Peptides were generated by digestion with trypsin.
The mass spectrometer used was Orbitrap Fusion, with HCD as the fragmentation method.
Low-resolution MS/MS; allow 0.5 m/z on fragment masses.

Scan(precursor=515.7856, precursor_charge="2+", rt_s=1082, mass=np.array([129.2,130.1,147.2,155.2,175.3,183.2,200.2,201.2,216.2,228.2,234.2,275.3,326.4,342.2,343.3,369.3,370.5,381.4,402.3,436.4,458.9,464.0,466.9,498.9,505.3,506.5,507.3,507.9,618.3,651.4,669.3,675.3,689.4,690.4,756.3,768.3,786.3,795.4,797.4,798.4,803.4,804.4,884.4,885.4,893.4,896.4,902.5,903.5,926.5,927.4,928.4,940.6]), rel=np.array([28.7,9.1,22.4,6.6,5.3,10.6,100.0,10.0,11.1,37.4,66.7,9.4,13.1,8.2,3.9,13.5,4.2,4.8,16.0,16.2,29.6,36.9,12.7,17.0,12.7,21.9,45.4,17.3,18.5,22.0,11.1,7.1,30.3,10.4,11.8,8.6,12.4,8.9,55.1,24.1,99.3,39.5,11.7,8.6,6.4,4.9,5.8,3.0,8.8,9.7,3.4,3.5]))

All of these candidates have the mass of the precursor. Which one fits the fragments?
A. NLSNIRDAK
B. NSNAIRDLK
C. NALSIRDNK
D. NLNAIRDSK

D, which is NLNAIRDSK.

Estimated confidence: high
Peak identities:
147.2  y1 +K
234.2  y2 +S
505.3  y4 +RD
618.3  y5 +I
689.4  y6 +A
803.4  y7 +N
402.3  y7^2
458.9  y8^2 +L
228.2  b2 +NL
342.2  b3 +N
797.4  b7
884.4  b8 +S
129.2  y1-H2O
200.2  a2
690.4  y6+i
798.4  b7+i
804.4  y7+i